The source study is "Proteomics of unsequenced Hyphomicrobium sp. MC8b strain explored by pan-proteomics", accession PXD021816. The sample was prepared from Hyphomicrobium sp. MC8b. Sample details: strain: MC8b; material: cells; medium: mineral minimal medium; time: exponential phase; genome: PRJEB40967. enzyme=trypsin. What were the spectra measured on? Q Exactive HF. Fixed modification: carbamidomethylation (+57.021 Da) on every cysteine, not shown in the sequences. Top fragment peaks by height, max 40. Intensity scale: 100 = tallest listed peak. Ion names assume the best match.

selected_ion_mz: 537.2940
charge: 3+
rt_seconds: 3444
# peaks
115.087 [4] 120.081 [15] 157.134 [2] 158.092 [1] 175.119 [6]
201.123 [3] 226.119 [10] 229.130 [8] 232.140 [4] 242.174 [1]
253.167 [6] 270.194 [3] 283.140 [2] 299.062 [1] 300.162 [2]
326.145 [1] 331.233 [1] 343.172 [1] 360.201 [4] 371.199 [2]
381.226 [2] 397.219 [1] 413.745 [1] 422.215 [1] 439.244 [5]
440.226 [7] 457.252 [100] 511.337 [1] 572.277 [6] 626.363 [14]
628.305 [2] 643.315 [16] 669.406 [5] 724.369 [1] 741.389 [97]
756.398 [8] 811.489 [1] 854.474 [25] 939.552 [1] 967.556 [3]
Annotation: 457.25 -> y4 | 741.39 -> b6 | 854.47 -> b7 | 643.32 -> y6 | 626.36 -> b5 | 226.12 -> internal-PQ | 756.40 -> y7 | 229.13 -> y4 2+ | 440.23 -> y4-NH3 | 572.28 -> y5 | 253.17 -> b2-NH3 | 175.12 -> y1 | 439.24 -> y4-H2O | 360.20 -> y3 | 232.14 -> y2 | 270.19 -> b2 | 967.56 -> b8 | 381.23 -> b3-NH3 | 283.14 -> internal-PQG | 371.20 -> b6 2+ | 724.37 -> b6-NH3 | 511.34 -> b4 | 343.17 -> y3-NH3 | 158.09 -> y1-NH3
Ranking:
1. LRQLDDILADPQGR (prob. 99%)
Molecular formula: C68H116N22O23
Mass error: +1.1 ppm
Matched intensity: 88%
Cleavages seen: 11 of 13
Protein: Small ribosomal subunit protein uS2 (rpsB, N0B5J7)